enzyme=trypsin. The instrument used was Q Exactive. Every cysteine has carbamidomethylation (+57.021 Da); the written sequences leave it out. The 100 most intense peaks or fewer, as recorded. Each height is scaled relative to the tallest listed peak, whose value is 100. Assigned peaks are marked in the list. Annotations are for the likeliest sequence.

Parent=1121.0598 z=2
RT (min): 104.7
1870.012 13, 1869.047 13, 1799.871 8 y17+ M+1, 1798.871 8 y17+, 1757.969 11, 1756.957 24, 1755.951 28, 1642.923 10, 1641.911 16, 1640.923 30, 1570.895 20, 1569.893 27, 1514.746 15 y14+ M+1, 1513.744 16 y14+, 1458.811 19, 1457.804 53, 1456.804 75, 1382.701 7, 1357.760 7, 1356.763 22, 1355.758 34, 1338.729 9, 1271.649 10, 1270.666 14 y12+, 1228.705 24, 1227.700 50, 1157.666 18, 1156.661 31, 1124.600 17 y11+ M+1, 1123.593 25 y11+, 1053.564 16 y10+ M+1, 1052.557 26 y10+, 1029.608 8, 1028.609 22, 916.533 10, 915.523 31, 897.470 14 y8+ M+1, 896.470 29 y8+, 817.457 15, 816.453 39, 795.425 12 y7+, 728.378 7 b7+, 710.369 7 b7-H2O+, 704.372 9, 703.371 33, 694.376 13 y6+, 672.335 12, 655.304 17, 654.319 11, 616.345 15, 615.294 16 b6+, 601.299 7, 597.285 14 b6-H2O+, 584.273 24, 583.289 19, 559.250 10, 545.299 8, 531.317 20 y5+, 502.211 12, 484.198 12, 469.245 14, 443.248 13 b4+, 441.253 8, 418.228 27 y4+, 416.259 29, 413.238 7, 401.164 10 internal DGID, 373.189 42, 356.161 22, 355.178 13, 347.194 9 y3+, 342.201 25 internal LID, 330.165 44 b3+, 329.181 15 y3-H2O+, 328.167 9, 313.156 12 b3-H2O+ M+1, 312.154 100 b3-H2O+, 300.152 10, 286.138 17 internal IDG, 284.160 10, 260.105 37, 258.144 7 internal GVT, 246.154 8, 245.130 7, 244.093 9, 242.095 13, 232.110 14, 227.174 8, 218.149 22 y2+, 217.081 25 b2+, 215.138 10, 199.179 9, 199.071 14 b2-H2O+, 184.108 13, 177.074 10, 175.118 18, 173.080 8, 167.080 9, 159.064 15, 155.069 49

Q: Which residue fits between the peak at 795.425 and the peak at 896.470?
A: gap=101.045; residue=threonine (T); residue mass=101.048

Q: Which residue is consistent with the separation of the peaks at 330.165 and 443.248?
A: Subtraction gives 113.083, which matches the residue mass of leucine or isoleucine (L/I) (113.084).

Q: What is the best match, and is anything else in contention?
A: DTLIDGIDQFAGVTTYLAEAK (confidence 0.99)

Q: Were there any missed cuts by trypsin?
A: No site was missed.

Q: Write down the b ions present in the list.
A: b2, b3, b4, b6 and b7.

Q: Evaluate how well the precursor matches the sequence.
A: The error is -7.2 ppm, given a calculated m/z of 1121.0679.

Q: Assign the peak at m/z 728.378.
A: At m/z 728.378: b7+, corresponding to the first 7 residues (DTLIDGI), charge 1+.